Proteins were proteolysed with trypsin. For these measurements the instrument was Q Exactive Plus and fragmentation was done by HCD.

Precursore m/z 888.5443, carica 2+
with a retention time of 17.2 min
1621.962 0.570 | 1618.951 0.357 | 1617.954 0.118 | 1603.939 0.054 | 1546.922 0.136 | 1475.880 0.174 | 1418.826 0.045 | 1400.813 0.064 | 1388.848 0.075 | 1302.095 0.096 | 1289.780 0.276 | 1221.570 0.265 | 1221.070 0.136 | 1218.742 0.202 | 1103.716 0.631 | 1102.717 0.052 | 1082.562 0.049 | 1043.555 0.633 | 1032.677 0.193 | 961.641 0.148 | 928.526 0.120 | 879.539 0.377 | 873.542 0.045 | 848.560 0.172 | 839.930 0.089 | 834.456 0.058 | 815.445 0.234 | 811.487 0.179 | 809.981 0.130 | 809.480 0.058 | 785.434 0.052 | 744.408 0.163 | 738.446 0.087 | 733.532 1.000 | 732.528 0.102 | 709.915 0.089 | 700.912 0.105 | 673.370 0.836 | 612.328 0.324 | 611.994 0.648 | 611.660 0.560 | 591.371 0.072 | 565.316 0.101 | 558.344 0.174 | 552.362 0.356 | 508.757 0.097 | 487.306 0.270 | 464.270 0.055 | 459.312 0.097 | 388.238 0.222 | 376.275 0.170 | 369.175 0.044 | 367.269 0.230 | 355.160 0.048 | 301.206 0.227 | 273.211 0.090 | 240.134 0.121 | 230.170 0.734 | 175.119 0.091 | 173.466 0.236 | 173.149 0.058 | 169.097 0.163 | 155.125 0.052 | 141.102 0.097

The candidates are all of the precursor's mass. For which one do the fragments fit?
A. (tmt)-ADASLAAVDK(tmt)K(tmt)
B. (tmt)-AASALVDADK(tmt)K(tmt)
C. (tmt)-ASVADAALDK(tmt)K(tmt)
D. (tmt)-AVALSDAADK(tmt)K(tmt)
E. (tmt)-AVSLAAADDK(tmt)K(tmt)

It is C, (tmt)-ASVADAALDK(tmt)K(tmt).

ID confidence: near certain
Labelled peaks:
tag ion 230.170
a1 273.211
b1 301.206
y1 376.275
b2 388.238
a3 459.312
b3 487.306
y6²⁺ 552.362
b4 558.344
b5 673.370
b10²⁺ 700.912
y2 733.532
y10²⁺ 738.446
b6 744.408
b7 815.445
y3 848.560
p-H2O²⁺ 879.539
b8 928.526
y4 961.641
y5 1032.677
b9 1043.555
y6 1103.716
y7 1218.742
y8 1289.780
y9 1388.848
b10 1400.813
y10 1475.880